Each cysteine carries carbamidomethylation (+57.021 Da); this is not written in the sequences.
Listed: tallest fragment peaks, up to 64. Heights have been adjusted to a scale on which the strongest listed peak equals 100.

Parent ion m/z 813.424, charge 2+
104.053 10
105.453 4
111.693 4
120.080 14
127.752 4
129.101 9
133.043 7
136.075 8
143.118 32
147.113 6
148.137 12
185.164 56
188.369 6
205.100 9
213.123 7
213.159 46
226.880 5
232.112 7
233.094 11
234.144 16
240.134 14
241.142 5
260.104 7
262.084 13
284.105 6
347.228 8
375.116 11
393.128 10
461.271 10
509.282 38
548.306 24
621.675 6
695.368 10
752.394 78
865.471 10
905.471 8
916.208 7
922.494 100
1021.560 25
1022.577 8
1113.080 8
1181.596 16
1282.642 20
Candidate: VLMTCVGIGFSNLSK
Certainty: 99%
Formula: C71H120N18O21S2
Calculated mass: 1624.8317 Da
Backbone bonds with an ion: 13 of 14
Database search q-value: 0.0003
Measured neutral mass: 1624.833 Da
What each peak is: [(922.494, "y9"), (752.394, "y7"), (185.164, "a2"), (213.159, "b2"), (1021.560, "y10"), (548.306, "y5"), (1282.642, "y12"), (234.144, "y2"), (1181.596, "y11"), (120.080, "immonium F"), (262.084, "int(TC)"), (233.094, "int(MT)"), (461.271, "y4"), (865.471, "y8"), (104.053, "immonium M"), (695.368, "y6"), (129.101, "y1-18"), (205.100, "int(MT-28)"), (347.228, "y3"), (905.471, "y9-17"), (260.104, "int(CV)"), (232.112, "int(CV-28)"), (133.043, "immonium C(cam)"), (147.113, "y1")]

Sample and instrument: Peptides were produced with trypsin as the protease. For these measurements the instrument was Orbitrap Fusion Lumos.